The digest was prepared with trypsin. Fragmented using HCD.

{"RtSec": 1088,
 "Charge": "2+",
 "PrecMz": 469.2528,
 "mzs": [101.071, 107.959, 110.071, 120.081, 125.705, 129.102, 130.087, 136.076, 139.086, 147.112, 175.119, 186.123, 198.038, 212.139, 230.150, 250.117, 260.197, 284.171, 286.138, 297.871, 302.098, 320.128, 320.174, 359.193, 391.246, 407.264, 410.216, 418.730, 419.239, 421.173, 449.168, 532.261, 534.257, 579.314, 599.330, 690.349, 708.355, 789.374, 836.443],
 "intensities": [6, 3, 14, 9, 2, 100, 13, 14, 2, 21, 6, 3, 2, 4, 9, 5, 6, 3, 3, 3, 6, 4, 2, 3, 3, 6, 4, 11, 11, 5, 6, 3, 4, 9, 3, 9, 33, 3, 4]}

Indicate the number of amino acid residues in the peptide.
It has 8 residues.

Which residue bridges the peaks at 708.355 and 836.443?
The distance between the peaks is 128.088, which fits the residue mass of lysine (K), 128.095.

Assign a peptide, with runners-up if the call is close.
TKEGDFIK
Confidence in the match: 0.99
Other contenders: none close

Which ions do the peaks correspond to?
Imm-F 120.08
y1-H2O 129.10
y1-NH3 130.09
y1 147.11
b2-H2O 212.14
b2 230.15
y2 260.20
int EGD 302.10
b3 359.19
y3 407.26
y7-NH3^2 410.22
y7^2 418.73
int EGDF 449.17
y5 579.31
y6-H2O 690.35
y6 708.36
y7 836.44

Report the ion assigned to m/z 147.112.
The ion y1 accounts for m/z 147.112: the last residue (K), charge 1+.

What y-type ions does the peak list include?
y1, y2, y3, y5, y6 and y7.

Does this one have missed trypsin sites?
1 altogether: after K2.

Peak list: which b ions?
b2 and b3.